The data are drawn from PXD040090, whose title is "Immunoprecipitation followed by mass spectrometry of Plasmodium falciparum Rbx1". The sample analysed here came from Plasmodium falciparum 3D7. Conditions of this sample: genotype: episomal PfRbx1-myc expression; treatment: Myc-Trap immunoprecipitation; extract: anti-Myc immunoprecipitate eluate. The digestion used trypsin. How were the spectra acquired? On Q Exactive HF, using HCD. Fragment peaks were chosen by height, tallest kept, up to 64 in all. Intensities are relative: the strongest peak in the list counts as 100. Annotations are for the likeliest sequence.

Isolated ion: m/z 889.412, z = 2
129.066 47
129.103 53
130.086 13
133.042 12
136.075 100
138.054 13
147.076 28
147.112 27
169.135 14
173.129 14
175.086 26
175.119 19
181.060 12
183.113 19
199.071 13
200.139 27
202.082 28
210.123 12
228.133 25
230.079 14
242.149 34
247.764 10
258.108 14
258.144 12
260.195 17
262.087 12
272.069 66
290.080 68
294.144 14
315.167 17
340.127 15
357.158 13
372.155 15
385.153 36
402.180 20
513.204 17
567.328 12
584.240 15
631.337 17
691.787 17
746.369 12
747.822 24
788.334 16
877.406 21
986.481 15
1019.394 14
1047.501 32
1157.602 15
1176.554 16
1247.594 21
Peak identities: 147.112 is y1, 260.195 is y2, 631.337 is y5, 746.369 is y6, 877.406 is y7, 1047.501 is y9, 1176.554 is y10, 1247.594 is y11, 290.080 is b2, 788.334 is b7, 129.103 is y1-H2O, 130.086 is y1-NH3, 272.069 is b2-H2O, 385.153 is b3-H2O, 513.204 is b4-H2O, 584.240 is b5-H2O, 262.087 is a2, 258.108 is int AEG, 402.180 is int C(cam)LQ, 133.042 is Imm-C(cam)
Peptide call: EC(cam)LQAEGLMDNEQLK - 99%
Modified residues: carbamidomethylation on C2; Elemental formula: C72H120N20O28S2; Intensity explained: 44%; Backbone bonds with an ion: 10 of 14; From protein: SNF2 helicase, putative (PF3D7_0624600, C6KT82); Location: 34-48; Observed mass: 1776.809 Da